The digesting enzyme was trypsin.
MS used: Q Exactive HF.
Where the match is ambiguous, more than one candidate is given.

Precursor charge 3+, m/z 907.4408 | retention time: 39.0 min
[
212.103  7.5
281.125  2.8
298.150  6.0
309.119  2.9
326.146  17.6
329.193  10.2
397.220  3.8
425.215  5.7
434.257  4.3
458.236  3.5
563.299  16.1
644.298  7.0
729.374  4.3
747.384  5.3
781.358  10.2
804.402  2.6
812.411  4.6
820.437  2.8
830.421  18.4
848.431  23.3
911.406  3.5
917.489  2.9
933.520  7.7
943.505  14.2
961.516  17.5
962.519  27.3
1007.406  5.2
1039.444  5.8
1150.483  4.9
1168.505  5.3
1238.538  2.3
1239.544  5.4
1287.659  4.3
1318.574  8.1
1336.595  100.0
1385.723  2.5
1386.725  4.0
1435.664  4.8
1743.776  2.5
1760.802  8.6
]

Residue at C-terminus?
Arginine, written R.

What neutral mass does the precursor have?
The neutral mass is 2719.301 Da, from (m/z − 1.00728) × 3.

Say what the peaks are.
* 848.431 = b(5)
* 830.421 = b(5)-H2O
* 326.146 = int. PNN
* 961.516 = b(6)
* 563.299 = b(2)
* 943.505 = b(6)-H2O
* 329.193 = y(3)
* 781.358 = y(7)
* 1318.574 = y(12)-NH3
* 933.520 = a(6)
* 644.298 = y(6)
* 1039.444 = y(9)
* 425.215 = int. PNNV
* 747.384 = b(4)
* 1150.483 = y(10)-NH3
* 434.257 = b(1)
* 729.374 = b(4)-H2O
* 1386.725 = b(10) M+1
* 458.236 = y(4)
* 820.437 = a(5)
* 1385.723 = b(10)
* 1238.538 = y(11)

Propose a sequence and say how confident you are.
1. (tmtpro)-EEPSTLPNNVPAQEEHGEEPGR [0.99]

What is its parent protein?
A-kinase anchor protein 12 (Akap12, Q5QD51), residues 1187 to 1208.

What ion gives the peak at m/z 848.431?
It is b(5) at m/z 848.431: the first 5 residues (EEPST), charge 1+.

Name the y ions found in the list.
y3, y4, y6, y7, y9 and y11.